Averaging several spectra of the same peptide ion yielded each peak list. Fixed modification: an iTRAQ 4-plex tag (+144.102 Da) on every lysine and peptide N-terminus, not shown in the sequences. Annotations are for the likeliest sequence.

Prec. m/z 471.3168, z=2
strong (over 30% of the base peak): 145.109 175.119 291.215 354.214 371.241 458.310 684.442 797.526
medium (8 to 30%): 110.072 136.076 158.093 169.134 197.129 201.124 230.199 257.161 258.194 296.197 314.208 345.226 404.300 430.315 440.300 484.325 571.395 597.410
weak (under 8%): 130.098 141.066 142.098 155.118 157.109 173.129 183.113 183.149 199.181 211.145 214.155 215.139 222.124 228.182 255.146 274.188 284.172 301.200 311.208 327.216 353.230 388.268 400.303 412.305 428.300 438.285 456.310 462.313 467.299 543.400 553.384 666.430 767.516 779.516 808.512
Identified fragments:
* 145.109 = intact tag
* 157.109 = y_1-H2O
* 158.093 = y_1-NH3
* 169.134 = internal PV-CO
* 173.129 = internal SL-CO
* 175.119 = y_1
* 183.113 = internal SL-H2O
* 183.149 = internal LP-CO
* 197.129 = internal PV
* 201.124 = internal SL
* 211.145 = internal LP
* 230.199 = a_1
* 257.161 = y_2-NH3
* 258.194 = b_1
* 274.188 = y_2
* 296.197 = internal SLL-H2O
* 314.208 = internal SLL
* 327.216 = b_2-H2O
* 345.226 = b_2
* 353.230 = y_3-H2O
* 354.214 = y_3-NH3
* 371.241 = y_3
* 430.315 = a_3
* 440.300 = b_3-H2O
* 458.310 = b_3
* 462.313 = precursor-H2O++
* 467.299 = y_4-NH3
* 484.325 = y_4
* 543.400 = a_4
* 553.384 = b_4-H2O
* 571.395 = b_4
* 597.410 = y_5
* 666.430 = y_6-H2O
* 684.442 = y_6
* 767.516 = b_6
Call: ISLLPVR
Est. probability: 0.99
Not ruled out: none
Modified residues: only the fixed ones
Formula: C41[13C]3H80N11[15N]O10
Calculated monoisotopic mass: 940.6191 Da
Share of listed intensity explained: 73%
Order taken from the database: none

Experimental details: Species sampled: Plasmodium falciparum. Peptides were fragmented with HCD.